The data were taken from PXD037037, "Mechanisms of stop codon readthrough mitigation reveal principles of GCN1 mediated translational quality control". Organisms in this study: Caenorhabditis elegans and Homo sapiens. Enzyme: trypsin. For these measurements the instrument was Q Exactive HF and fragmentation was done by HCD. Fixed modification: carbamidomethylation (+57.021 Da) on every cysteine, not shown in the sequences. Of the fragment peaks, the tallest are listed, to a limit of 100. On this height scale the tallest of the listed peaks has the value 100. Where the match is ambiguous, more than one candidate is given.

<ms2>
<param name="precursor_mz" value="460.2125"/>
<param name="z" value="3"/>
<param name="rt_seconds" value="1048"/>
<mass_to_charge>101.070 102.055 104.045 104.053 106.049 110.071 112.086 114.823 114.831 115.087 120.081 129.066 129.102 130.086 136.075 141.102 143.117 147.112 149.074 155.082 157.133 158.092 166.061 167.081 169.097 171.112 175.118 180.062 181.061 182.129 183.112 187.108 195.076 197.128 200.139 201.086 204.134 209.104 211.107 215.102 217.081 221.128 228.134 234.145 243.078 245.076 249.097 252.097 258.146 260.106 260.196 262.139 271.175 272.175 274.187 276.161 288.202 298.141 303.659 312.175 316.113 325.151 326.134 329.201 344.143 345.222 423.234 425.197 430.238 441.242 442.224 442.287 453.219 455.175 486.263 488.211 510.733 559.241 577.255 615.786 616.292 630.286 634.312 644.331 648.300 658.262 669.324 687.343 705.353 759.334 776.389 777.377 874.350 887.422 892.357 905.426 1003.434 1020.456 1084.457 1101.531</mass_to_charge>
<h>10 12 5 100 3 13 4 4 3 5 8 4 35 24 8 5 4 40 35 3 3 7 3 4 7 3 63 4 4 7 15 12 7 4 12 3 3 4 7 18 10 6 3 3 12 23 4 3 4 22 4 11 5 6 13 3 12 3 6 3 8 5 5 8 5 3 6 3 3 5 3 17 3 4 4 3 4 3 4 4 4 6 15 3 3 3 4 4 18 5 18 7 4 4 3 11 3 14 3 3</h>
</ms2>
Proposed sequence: MQVDEAASREDK
Confidence in the match: confident
Mods: none | Chemical formula: C54H91N17O23S | Theoretical neutral mass: 1377.6194 Da | Precursor mass error: -2.7 ppm | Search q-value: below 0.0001 | From protein: HIRA-interacting protein 3 (HIRIP3, Q9BW71) | Residues: 61-72 | Taxon: Homo sapiens
Peak identities: imm Q at 101.070; imm E at 102.055; imm M at 104.053; imm R-NH3 at 112.086; y1-H2O at 129.102; y1-NH3 at 130.086; y1 at 147.112; b2-NH3 at 243.078; b2 at 260.106; y2 at 262.139; internal DEA at 316.113; internal VDE-H2O at 326.134; internal VDE at 344.143; y8++ at 453.219; internal SRED at 488.211; y9++ at 510.733; y11-NH3++ at 615.786; y11-NH3++ isotope at 616.292; y5 at 634.312; y6-H2O at 687.343; y6 at 705.353; y7 at 776.389; y8-H2O at 887.422; y8 at 905.426; y9-NH3 at 1003.434; y9 at 1020.456